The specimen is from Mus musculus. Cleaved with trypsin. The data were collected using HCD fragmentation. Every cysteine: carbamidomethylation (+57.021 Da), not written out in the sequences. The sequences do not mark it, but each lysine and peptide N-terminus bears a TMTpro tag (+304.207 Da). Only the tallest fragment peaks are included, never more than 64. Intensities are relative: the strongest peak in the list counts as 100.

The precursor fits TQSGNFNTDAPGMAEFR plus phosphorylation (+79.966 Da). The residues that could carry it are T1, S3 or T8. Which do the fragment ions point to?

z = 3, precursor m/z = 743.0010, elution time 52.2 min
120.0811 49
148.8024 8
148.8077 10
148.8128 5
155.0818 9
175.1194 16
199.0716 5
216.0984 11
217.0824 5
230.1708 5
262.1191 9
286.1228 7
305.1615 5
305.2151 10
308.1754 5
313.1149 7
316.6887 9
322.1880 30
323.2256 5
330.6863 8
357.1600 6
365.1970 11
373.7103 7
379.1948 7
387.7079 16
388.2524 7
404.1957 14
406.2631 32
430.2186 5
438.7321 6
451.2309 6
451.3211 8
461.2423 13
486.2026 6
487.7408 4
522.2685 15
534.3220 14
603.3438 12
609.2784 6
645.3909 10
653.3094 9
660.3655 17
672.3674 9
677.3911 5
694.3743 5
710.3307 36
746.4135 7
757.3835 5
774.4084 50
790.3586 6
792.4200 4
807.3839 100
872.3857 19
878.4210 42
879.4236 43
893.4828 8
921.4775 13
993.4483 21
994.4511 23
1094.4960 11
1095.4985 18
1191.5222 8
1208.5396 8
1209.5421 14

S3 accounts for b1 at 406.2631 and b2 at 534.3220, which T1 cannot do. Ion evidence (b5 at 872.3857, y10 at 1094.4960 and y11 at 1208.5396) fits S3, not T8. With the modification at S3, the peptide reads TQS[+79.9663]GNFNTDAPGMAEFR.

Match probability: 0.99
Marked peaks: 120.0811 [immonium F], 155.0818 [internal PG], 175.1194 [y1], 199.0716 [internal TD-H2O], 216.0984 [internal NT], 217.0824 [internal TD], 262.1191 [internal NF], 286.1228 [internal PGM], 305.1615 [y2-NH3], 305.2151 [tag ion], 322.1880 [y2], 357.1600 [internal APGM], 404.1957 [y7++], 406.2631 [b1], 451.2309 [y3], 486.2026 [internal PGMAE], 522.2685 [y4], 534.3220 [b2], 603.3438 [b3-H3PO4], 653.3094 [y5], 660.3655 [b4-H3PO4], 710.3307 [y6], 774.4084 [b5-H3PO4], 790.3586 [y7-NH3], 807.3839 [y7], 872.3857 [b5], 878.4210 [y8], 879.4236 [y8 isotope], 921.4775 [b6-H3PO4], 993.4483 [y9], 994.4511 [y9 isotope], 1094.4960 [y10], 1191.5222 [y11-NH3], 1208.5396 [y11]